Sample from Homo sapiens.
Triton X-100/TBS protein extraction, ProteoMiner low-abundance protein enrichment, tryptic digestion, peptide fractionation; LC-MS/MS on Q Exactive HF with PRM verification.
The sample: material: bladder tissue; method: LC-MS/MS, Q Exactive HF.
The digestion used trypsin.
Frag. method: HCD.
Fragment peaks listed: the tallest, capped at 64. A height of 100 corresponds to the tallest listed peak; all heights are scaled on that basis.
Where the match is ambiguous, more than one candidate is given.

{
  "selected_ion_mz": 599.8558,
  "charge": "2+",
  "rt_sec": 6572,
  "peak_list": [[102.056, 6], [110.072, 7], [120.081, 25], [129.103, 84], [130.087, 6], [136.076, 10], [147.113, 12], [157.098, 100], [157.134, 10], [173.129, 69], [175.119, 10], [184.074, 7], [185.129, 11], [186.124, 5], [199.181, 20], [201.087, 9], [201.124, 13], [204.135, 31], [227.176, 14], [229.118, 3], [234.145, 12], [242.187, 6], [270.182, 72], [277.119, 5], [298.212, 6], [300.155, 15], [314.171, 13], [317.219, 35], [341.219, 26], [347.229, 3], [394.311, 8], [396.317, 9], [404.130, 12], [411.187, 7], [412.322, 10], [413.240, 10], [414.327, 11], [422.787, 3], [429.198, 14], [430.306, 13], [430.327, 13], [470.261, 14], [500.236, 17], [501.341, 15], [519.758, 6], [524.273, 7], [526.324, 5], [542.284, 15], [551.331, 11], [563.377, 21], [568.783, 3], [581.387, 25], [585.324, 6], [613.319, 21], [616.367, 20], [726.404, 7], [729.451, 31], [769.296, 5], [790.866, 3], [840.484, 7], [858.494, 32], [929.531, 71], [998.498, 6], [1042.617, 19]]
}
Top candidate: [Carbamyl]-LLAELDAIIGK
Assignment confidence: 99%
Molecular formula: C54H95N13O17
Protein: MORC family CW-type zinc finger protein 3 (MORC3, Q14149)
Location: 181-191
Measured neutral mass: 1197.697 Da
Order taken from the database: none
Fragment annotation: 102.056 (imm. E); 129.103 (a1); 130.087 (y1-17); 147.113 (y1); 157.098 (b1); 157.134 (LA-28 internal); 185.129 (LA internal); 186.124 (y2-18); 199.181 (II-28 internal); 201.087 (AE internal); 201.124 (LD-28 internal); 204.135 (y2); 227.176 (II internal); 229.118 (LD internal); 242.187 (a2); 270.182 (b2); 298.212 (AII internal); 300.155 (LDA internal); 314.171 (LAE internal); 317.219 (y3); 341.219 (b3); 413.240 (LDAI internal); 429.198 (AELD internal); 430.306 (y4); 470.261 (b4); 501.341 (y5); 616.367 (y6); 729.451 (y7); 840.484 (y8-18); 858.494 (y8); 929.531 (y9); 1042.617 (y10)